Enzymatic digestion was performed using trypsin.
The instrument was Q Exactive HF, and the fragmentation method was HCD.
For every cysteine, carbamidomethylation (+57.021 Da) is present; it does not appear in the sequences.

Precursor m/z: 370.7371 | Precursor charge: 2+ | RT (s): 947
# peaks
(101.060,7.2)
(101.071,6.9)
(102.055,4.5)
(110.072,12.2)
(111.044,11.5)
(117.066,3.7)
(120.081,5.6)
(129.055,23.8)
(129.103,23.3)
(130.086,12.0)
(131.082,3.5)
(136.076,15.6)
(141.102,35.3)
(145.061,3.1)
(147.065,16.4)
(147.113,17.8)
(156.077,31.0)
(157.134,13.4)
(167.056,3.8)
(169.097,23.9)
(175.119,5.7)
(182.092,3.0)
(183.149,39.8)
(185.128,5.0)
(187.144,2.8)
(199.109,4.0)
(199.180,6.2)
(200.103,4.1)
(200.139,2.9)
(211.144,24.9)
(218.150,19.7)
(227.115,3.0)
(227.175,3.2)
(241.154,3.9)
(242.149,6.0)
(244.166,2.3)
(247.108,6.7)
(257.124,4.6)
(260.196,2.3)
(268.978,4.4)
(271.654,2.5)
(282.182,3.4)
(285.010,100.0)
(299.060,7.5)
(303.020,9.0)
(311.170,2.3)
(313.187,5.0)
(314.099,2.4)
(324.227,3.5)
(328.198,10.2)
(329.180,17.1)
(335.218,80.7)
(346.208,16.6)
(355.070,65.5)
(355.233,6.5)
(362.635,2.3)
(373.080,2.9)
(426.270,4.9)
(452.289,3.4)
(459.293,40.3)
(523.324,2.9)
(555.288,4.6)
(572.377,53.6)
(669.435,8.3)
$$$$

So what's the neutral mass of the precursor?
739.460 Da, i.e. (m/z − 1.00728) × 2.

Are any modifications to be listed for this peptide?
No.

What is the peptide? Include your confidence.
APLIQAK
Assignment confidence: high, 99%

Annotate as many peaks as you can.
y1	147.113
y2	218.150
y3	346.208
y4	459.293
y5	572.377
y6	669.435
y6^2+	335.218
b2	169.097
b3	282.182
b5	523.324
y1-H2O	129.103
y1-NH3	130.086
y2-H2O	200.139
y3-H2O	328.198
y3-NH3	329.180
a2	141.102
internal IQA	313.187
internal PLI	324.227
internal LIQ	355.233
internal LIQA	426.270
internal PLIQ	452.289
Q immonium	101.071

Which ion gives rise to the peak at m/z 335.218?
m/z 335.218 is due to y6^2+, that is, the last 6 residues (PLIQAK), charge 2+.